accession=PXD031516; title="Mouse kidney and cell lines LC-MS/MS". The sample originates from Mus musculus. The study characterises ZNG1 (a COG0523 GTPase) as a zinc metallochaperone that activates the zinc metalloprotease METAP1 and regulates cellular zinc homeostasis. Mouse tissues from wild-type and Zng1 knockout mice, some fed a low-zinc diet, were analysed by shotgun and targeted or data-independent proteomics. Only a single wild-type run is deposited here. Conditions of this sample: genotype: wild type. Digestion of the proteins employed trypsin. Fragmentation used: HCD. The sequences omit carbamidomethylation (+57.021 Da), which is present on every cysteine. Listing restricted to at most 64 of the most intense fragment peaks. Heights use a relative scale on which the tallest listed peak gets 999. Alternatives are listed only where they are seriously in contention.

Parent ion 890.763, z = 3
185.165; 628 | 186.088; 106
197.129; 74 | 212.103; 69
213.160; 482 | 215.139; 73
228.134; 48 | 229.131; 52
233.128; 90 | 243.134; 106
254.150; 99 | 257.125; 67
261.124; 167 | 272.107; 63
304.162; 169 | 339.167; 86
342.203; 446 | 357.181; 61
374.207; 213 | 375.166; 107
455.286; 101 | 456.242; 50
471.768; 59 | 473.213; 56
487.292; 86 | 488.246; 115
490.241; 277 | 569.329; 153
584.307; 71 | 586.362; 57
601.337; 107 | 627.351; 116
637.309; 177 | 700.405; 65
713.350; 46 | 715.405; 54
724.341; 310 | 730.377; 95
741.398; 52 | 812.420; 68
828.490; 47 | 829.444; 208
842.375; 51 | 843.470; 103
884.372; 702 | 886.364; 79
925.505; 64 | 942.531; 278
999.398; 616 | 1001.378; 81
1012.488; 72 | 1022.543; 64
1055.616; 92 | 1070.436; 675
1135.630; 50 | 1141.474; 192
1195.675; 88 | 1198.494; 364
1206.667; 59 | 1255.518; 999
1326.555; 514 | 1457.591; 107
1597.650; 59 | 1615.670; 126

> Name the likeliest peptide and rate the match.
VIEINPYLLGTMAGGAADCSFWER, probability 99%

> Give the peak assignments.
a(2): 185.165
AGG internal: 186.088
NP internal: 212.103
b(2): 213.160
IE-CO internal: 215.139
IN internal: 228.134
PY-CO internal: 233.128
IE internal: 243.134
AGGA internal: 257.125
PY internal: 261.124
y(2): 304.162
b(3): 342.203
PYL internal: 374.207
NPY internal: 375.166
b(4): 455.286
y(3)-NH3: 473.213
PYLL internal: 487.292
y(3): 490.241
b(5): 569.329
y(4): 637.309
y(5): 724.341
b(7)-NH3: 812.420
b(7): 829.444
y(6): 884.372
b(8)-NH3: 925.505
b(8): 942.531
y(7): 999.398
b(9): 1055.616
y(8): 1070.436
y(9): 1141.474
b(11)-H2O: 1195.675
y(10): 1198.494
y(11): 1255.518
y(12): 1326.555
y(13): 1457.591
y(15)-H2O: 1597.650
y(15): 1615.670

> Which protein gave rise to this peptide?
Proteasome subunit beta type-5 (Psmb5, O55234), residues 93 to 116.

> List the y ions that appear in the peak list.
y2, y3, y4, y5, y6, y7, y8, y9, y10, y11, y12, y13 and y15.

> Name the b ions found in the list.
b2, b3, b4, b5, b7, b8 and b9.

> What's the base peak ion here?
The m/z 1255.518 peak is y(11), meaning the last 11 residues (GGAADCSFWER), charge 1+.